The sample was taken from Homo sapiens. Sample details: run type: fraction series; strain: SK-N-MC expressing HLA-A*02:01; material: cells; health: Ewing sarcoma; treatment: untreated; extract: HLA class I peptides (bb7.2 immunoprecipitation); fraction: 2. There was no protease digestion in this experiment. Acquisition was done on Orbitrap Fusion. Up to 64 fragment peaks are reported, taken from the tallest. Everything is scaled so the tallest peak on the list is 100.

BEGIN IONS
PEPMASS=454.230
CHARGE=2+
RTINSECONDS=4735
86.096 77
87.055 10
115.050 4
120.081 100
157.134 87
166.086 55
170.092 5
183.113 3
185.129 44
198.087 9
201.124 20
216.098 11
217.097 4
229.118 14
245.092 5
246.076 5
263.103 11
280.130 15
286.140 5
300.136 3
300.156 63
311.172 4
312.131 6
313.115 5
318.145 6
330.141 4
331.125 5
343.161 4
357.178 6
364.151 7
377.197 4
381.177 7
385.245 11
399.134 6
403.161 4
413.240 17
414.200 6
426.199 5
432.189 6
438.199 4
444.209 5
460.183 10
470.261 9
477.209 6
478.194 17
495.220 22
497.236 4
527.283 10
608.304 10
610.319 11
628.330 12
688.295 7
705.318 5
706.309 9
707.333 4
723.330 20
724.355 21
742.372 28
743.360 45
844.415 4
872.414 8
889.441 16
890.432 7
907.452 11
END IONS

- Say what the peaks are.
  y1 +F 166.09
y2 +N 280.13
y3 +T 381.18
y4 +G 438.20
y5 +G 495.22
y6 +L 608.30
y7 +D 723.33
b2 +AL 185.13
b3 +D 300.16
b4 +L 413.24
b5 +G 470.26
b6 +G 527.28
b7 +T 628.33
b8 +N 742.37
y2-NH3 263.10
y3-NH3 364.15
y5-H2O 477.21
y5-NH3 478.19
y7-H2O 705.32
y7-NH3 706.31
b7-H2O 610.32
a2 157.13
a4 385.25
prec 907.45
int GG 115.05
int TN-H2O 198.09
int LD-CO 201.12
int TN 216.10
int LD 229.12
int DLG 286.14
int GGTN 330.14
int DLGG 343.16
imm. L/I 86.10
imm. N 87.06
imm. F 120.08

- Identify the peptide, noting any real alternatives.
  ALDLGGTNF, probability 99%